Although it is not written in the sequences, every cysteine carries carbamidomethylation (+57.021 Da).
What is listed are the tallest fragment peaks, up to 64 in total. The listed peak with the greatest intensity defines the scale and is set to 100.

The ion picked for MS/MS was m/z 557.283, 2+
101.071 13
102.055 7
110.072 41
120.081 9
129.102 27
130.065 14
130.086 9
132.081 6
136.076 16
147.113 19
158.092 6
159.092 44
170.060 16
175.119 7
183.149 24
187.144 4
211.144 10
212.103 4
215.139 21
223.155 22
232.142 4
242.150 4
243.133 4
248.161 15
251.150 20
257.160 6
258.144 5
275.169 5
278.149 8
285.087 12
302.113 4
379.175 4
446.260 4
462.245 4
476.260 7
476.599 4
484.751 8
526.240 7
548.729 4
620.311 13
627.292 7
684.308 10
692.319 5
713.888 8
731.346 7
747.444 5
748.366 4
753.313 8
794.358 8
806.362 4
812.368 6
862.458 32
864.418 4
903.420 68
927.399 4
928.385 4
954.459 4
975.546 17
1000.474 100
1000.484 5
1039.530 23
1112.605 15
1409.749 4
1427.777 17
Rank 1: IPPNWEETK 0.99
Modified residues: none
Chemical formula: C51H76N12O16
Monoisotopic mass: 1112.5502 Da
Share of listed intensity explained: 40%
Protein match: Apolipoprotein A-Ib (apoa1b, A0A0R4IKF0)
Location: 168-176
Observed mass: 1112.551 Da
Order not fixed by the main ion series: W5-E7
Labelled peaks: y1 +K at 147.113 | y2 +T at 248.161 | y5 +WEE at 692.319 | y6 +N at 806.362 | y7 +P at 903.420 | y8 +P at 1000.474 | b2 +IP at 211.144 | y1-H2O at 129.102 | y1-NH3 at 130.086 | a2 at 183.149 | imm. E at 102.055 | imm. W at 159.092

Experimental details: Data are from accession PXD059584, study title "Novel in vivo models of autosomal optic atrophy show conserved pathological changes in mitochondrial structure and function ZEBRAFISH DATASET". Species of origin: Danio rerio. Sample conditions: material: larval heads. The sample was digested using trypsin. Instrument of acquisition: Q Exactive. Processing: isotope clusters collapsed and converted to charge 1; other peaks left as measured.